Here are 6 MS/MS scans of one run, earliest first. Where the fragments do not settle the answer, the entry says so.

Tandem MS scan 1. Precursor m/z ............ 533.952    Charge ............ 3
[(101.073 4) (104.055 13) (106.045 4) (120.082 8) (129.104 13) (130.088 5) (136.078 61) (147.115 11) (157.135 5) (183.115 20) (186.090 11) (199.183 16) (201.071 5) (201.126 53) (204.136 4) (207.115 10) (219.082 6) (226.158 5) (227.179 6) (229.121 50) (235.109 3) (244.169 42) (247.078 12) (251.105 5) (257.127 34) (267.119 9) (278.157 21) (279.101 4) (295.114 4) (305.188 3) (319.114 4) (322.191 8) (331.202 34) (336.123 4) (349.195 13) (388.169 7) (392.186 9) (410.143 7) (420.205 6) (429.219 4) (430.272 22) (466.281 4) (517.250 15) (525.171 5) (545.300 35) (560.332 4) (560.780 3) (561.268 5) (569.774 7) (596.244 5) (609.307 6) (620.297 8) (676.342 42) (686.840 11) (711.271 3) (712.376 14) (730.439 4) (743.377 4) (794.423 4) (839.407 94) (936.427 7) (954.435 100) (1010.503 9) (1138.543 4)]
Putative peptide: ILSFQSENVDKYR isolated at M+1
Reliability: 0.55
Fragment assignments: imm Q = 101.073, imm F = 120.082, imm Y = 136.078, a2 = 199.183, b2 = 227.179, y3 = 466.281, y9-H2O++ = 560.780, y9-NH3++ = 561.268, y9++ = 569.774, y11++ = 686.840, y12++ = 743.377, y6 = 794.423, y8 = 1010.503, y9 = 1138.543

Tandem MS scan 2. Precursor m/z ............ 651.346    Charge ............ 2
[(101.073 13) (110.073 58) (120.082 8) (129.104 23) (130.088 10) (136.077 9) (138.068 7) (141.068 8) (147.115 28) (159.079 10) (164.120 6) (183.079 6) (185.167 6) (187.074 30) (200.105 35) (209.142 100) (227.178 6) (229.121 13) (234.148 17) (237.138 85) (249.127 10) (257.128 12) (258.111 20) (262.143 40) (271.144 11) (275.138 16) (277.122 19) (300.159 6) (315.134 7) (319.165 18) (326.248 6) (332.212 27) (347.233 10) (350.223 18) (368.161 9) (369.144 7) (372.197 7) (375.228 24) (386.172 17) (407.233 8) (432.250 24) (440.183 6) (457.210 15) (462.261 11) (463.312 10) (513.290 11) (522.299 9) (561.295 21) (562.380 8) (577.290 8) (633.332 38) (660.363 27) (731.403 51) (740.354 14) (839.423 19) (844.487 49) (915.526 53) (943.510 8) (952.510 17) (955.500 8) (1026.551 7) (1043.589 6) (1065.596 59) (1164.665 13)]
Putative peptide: ADAQALAVELGDK isolated at M+1
Reliability: 0.90
Modifications: none
Monoisotopic mass: 1299.6670 Da
Fragment assignments: imm Q = 101.073, y1-H2O = 129.104, y1-NH3 = 130.088, y1 = 147.115, a2 = 159.079, b2 = 187.074, b3 = 258.111, y2 = 262.143, internal AQA = 271.144, internal AVE = 300.159, internal DAQ = 315.134, y3 = 319.165, b4-H2O = 368.161, b4-NH3 = 369.144, b4 = 386.172, y4 = 432.250, b5-NH3 = 440.183, b5 = 457.210, y10-H2O++ = 513.290, y10++ = 522.299, y5 = 561.295, y6 = 660.363, y7 = 731.403, y8 = 844.487, y9 = 915.526, y10-NH3 = 1026.551, y10 = 1043.589

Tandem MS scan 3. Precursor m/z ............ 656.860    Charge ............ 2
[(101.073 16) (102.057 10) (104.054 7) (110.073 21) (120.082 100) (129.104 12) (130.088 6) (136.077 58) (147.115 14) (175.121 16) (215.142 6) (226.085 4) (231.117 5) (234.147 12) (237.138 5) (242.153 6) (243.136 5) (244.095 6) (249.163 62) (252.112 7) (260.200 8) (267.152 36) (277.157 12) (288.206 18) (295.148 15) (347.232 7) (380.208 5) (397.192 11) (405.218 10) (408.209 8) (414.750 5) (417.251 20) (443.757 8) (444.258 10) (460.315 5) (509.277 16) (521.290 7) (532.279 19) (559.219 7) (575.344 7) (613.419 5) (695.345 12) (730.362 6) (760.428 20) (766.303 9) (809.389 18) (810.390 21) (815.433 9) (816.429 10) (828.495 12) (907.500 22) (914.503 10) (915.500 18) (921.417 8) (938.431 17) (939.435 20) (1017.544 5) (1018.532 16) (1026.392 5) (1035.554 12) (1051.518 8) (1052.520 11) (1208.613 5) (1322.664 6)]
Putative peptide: YIQFGQDLLSK isolated at M+1
Reliability: 0.99
Modifications: none
Monoisotopic mass: 1310.6871 Da
Fragment assignments: imm Q = 101.073, imm F = 120.082, y1-H2O = 129.104, y1-NH3 = 130.088, imm Y = 136.077, y1 = 147.115, y2 = 234.147, internal IQ = 242.153, internal QD = 244.095, a2 = 249.163, b2 = 277.157, y3 = 347.232, b3 = 405.218, y4 = 460.315, y9-H2O++ = 509.277, y5 = 575.344, y7 = 760.428, y8 = 907.500, y9-H2O = 1017.544, y9-NH3 = 1018.532, y9 = 1035.554

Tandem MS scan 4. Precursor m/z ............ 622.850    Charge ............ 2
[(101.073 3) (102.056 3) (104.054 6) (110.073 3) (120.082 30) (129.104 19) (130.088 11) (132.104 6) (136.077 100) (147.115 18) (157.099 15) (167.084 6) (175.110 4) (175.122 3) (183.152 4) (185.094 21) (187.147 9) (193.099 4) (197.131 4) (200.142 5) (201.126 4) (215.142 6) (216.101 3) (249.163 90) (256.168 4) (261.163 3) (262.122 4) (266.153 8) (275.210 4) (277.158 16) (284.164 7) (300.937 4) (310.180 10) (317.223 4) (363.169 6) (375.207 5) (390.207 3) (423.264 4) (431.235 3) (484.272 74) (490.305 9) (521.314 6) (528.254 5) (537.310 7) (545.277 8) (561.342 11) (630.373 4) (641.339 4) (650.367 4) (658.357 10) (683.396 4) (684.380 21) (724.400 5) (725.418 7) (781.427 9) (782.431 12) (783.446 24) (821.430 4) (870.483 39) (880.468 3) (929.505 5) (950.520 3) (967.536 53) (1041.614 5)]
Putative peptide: LYPSVFNLYK isolated at M+1
Reliability: 0.99
Modifications: none
Monoisotopic mass: 1242.6649 Da
Fragment assignments: imm F = 120.082, y1-H2O = 129.104, y1-NH3 = 130.088, imm Y = 136.077, y1 = 147.115, internal PS-CO = 157.099, internal PS-H2O = 167.084, internal PS = 185.094, a2 = 249.163, internal FN = 262.122, internal PSV-H2O = 266.153, b2 = 277.158, internal PSV = 284.164, y2 = 310.180, internal FNL = 375.207, y3 = 423.264, internal PSVF = 431.235, y8++ = 484.272, y4 = 537.310, internal PSVFN = 545.277, y5 = 684.380, y6 = 783.446, b7 = 821.430, y7 = 870.483, y8 = 967.536

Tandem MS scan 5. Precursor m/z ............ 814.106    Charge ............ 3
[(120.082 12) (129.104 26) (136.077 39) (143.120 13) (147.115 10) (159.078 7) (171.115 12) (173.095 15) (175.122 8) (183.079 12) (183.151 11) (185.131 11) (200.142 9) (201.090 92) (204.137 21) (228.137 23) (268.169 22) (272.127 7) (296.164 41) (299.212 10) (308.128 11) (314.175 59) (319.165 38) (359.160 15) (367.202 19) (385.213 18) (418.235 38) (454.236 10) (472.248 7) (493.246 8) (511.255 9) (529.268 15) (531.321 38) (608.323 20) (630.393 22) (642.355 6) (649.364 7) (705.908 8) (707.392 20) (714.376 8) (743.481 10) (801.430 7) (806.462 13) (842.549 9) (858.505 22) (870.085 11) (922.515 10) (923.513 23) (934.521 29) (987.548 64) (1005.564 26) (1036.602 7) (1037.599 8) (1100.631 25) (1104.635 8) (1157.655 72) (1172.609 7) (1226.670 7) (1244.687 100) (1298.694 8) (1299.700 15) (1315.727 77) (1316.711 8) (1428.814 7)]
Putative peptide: DFKPDVVVGTGGYVAGAVVYAAQR isolated at M+1
Reliability: 0.90
Modifications: none
Monoisotopic mass: 2438.2594 Da
Fragment assignments: imm F = 120.082, imm Y = 136.077, y1 = 175.122, y5 = 608.323, y6 = 707.392, b7 = 801.430, y7 = 806.462, y9 = 934.521, y10 = 1005.564, y11 = 1104.635, b12 = 1172.609

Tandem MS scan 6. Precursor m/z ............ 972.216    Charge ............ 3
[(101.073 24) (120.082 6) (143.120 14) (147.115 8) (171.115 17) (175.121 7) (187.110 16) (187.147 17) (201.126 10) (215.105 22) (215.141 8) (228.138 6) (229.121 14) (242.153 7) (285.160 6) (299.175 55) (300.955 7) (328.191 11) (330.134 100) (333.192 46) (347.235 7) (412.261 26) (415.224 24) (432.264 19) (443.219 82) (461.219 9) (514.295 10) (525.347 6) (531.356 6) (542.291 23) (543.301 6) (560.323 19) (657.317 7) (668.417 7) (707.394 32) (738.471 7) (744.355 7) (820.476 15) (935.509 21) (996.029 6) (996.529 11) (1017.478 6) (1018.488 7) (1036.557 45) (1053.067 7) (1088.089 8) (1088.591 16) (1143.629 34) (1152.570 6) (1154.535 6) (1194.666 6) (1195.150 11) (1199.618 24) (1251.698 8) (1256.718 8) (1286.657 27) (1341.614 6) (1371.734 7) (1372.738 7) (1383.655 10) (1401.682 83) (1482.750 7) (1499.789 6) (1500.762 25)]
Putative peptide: GLQIINVALGGTLYQDLPSQYHALTVK isolated at M+2
Reliability: 0.95
Modifications: none
Monoisotopic mass: 2911.5807 Da
Fragment assignments: imm Q = 101.073, a2 = 143.120, y1 = 147.115, b2 = 171.115, b3 = 299.175, y3 = 347.235, b4 = 412.261, b5 = 525.347, y5 = 531.356, y6 = 668.417, y18++ = 996.029, y18++ isotope = 996.529, y20++ = 1088.089, y20++ isotope = 1088.591, y10 = 1143.629, y11 = 1256.718, y12 = 1371.734, y12 isotope = 1372.738

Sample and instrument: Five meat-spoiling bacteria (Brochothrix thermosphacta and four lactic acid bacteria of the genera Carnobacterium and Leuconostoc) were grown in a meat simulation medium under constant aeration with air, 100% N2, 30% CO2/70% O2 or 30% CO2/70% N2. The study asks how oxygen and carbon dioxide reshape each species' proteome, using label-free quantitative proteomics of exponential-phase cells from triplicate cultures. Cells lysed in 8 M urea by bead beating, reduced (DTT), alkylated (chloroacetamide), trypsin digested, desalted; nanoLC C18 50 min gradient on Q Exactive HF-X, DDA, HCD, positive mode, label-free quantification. Recorded for this sample: material: bacterial cells; medium: meat simulation medium; time: exponential growth phase. Digestion enzyme: trypsin. The mass spectrometer used was Q Exactive HF-X, with HCD as the fragmentation method.